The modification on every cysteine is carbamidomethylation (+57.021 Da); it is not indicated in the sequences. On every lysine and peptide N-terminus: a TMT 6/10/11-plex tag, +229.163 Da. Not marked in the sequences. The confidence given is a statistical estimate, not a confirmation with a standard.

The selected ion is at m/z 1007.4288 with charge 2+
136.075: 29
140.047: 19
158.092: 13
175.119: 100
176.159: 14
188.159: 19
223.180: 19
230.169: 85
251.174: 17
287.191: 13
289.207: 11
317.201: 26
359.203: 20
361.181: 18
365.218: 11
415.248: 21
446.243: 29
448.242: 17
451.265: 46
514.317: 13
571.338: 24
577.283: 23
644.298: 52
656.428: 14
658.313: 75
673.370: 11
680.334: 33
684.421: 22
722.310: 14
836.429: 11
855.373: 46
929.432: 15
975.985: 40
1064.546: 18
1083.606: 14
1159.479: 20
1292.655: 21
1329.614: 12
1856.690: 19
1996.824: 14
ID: SMEYDFGCDNDYIR
Posterior probability: 99%
Calculated mass: 2012.8447 Da
Matched intensity: 43%
Backbone bonds with an ion: 7 of 13
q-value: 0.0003
Protein's organism: Nematostella vectensis
Measured neutral mass: 2012.843 Da
Order not fixed by the main ion series: Y4-D5, F6-D9, N10-D11, Y12-I13
Interpreted peaks: 175.12 = y1 | 451.27 = y3 | 680.33 = y5 | 1159.48 = y9 | 317.20 = b1 | 448.24 = b2 | 577.28 = b3 | 855.37 = b5 | 158.09 = y1-NH3 | 289.21 = a1 | 136.08 = immonium Y | 230.17 = tag ion

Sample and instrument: In terms of species, the sample is from Nematostella vectensis. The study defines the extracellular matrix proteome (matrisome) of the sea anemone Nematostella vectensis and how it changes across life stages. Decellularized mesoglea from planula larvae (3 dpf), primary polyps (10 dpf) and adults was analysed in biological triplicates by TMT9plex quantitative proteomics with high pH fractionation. Sample conditions: material: decellularized mesoglea (extracellular matrix). Digestion enzyme: trypsin. Data acquired on Q Exactive.